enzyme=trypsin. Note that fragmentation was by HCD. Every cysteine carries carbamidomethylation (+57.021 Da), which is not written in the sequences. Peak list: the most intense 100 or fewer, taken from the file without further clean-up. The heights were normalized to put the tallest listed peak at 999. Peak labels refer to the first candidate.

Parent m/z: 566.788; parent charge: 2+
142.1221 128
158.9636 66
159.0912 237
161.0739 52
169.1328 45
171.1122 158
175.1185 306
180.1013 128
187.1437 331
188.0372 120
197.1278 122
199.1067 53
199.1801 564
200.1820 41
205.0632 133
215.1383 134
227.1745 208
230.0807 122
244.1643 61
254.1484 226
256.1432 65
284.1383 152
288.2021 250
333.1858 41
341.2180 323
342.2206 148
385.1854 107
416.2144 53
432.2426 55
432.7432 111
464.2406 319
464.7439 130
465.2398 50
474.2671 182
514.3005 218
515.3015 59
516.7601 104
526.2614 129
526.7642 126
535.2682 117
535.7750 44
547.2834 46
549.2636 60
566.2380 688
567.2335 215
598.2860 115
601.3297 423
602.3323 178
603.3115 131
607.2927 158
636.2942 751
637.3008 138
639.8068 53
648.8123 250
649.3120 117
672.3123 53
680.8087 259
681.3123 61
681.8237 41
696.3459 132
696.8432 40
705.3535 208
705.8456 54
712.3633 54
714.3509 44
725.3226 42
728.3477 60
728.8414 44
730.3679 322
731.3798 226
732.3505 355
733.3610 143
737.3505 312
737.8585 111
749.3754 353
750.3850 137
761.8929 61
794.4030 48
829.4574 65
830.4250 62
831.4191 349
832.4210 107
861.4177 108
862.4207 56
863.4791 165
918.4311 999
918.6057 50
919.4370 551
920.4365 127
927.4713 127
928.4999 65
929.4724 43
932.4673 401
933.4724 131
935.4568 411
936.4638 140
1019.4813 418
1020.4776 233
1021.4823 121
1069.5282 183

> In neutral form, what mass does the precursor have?
Applying (m/z − 1.00728) × 2 yields 1131.561 Da.

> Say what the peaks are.
175.1185 is y1 | 187.1437 is a2 | 197.1278 is b2-H2O | 215.1383 is b2 | 244.1643 is a3 | 254.1484 is b3-H2O | 288.2021 is y2 | 385.1854 is b4-H2O | 514.3005 is y4 | 515.3015 is y4 13C | 601.3297 is y5 | 602.3323 is y5 13C | 712.3633 is y6-H2O | 730.3679 is y6 | 861.4177 is y7 | 862.4207 is y7 13C | 918.4311 is y8 | 919.4370 is y8 13C | 920.4365 is y8 13C2 | 1019.4813 is y9 | 1020.4776 is y9 13C | 1021.4823 is y9 13C2

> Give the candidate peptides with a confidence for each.
ITGMESPEIR
Confidence: 99%

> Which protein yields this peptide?
CDP-diacylglycerol pyrophosphatase (B9G79_15770, A0A1Z3NBX0, Bdellovibrio bacteriovorus), residues 87 to 96.

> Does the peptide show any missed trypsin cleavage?
No.